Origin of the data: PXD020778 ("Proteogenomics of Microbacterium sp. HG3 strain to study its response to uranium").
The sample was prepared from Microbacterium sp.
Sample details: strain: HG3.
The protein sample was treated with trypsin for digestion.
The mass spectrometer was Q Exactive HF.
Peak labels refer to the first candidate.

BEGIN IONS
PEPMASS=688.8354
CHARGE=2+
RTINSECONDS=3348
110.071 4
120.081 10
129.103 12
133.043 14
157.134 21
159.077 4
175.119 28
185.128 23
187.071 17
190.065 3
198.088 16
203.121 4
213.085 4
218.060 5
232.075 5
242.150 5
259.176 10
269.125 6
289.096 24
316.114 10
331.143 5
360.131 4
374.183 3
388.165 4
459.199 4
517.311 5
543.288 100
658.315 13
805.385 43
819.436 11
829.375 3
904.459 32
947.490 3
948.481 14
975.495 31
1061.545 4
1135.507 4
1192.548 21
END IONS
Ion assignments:
| m/z | ion |
|---|---|
| 120.081 | Imm-F |
| 133.043 | Imm-C(cam) |
| 157.134 | a2 |
| 175.119 | y1 |
| 185.128 | b2 |
| 190.065 | internal GC(cam)-28 |
| 213.085 | internal DP |
| 218.060 | internal GC(cam) |
| 232.075 | internal C(cam)A |
| 242.150 | b3 |
| 289.096 | internal AGC(cam) |
| 331.143 | internal C(cam)AV |
| 360.131 | internal AGC(cam)A |
| 388.165 | internal GC(cam)AV |
| 543.288 | y5 |
| 658.315 | y6 |
| 805.385 | y7 |
| 904.459 | y8 |
| 975.495 | y9 |
| 1135.507 | y10 |
| 1192.548 | y11 |
Rank 1: LAGC(cam)AVFDPVGDR, 0.99
Monoisotopic mass: 1375.6554 Da | Mass error: +0.6 ppm | Share of listed intensity explained: 75% | Bond coverage: 8 of 12 | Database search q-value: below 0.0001 | Measured neutral mass: 1375.656 Da | Order not shown by the fragments: L1-A2, P9-D12